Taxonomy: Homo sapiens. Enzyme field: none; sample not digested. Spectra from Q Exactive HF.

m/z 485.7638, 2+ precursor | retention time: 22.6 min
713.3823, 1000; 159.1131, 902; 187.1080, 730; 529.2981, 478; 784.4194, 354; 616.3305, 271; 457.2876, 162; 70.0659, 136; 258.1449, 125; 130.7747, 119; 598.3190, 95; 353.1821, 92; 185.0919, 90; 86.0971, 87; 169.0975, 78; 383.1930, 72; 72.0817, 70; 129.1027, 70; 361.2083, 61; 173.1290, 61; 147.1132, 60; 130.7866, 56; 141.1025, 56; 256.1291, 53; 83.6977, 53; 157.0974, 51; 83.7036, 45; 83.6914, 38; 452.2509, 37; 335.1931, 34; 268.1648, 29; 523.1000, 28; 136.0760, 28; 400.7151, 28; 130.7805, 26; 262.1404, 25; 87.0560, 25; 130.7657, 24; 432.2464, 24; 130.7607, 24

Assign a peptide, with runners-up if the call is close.
  SVAPSPAVDK (99%)

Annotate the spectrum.
713.3823 is y(7), 159.1131 is a(2), 187.1080 is b(2), 529.2981 is y(5), 784.4194 is y(8), 616.3305 is y(6), 70.0659 is P immonium, 258.1449 is b(3), 598.3190 is y(6)-H2O, 353.1821 is internal APSP, 185.0919 is internal PS, 169.0975 is b(2)-H2O, 383.1930 is internal PAVD, 72.0817 is V immonium, 129.1027 is y(1)-H2O, 361.2083 is y(3), 147.1132 is y(1), 256.1291 is internal APS, 157.0974 is internal PS-CO, 452.2509 is internal PSPAV, 268.1648 is internal VAP, 262.1404 is y(2), 432.2464 is y(4)

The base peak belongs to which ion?
The ion y(7) accounts for m/z 713.3823: the last 7 residues (PSPAVDK), charge 1+.

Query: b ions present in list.
b2 and b3.

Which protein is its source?
Lysine-specific demethylase 5C (KDM5C, P41229), residues 959 to 968.

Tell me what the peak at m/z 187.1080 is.
Ion: b(2). m/z: 187.1080. Corresponds to the first 2 residues (SV), charge 1+.